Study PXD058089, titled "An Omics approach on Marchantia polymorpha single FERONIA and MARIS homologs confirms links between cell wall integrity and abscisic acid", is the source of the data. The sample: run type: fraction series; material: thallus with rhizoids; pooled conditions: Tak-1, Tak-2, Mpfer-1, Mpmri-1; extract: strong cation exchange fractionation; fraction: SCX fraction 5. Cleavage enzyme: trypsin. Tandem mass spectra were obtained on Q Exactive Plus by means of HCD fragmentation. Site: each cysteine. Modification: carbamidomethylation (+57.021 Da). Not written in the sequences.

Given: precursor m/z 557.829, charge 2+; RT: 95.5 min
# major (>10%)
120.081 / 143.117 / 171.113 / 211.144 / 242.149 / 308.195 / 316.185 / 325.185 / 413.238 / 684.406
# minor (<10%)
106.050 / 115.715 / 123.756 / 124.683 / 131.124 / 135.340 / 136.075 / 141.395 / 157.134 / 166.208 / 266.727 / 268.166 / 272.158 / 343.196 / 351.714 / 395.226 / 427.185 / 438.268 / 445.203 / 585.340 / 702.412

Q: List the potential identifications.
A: GLATIFVPPLS
Match confidence: 99%

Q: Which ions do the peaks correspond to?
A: {"106.05": "y1", "316.19": "y3", "413.24": "y4", "171.11": "b2", "242.15": "b3", "343.20": "b4", "702.41": "b7", "395.23": "y4-H2O", "325.19": "b4-H2O", "438.27": "b5-H2O", "585.34": "b6-H2O", "684.41": "b7-H2O", "143.12": "a2", "211.14": "int(PL)", "308.20": "int(PPL)", "120.08": "F immonium"}

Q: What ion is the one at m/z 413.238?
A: What appears at m/z 413.238 is y4, namely the last 4 residues (PPLS), charge 1+.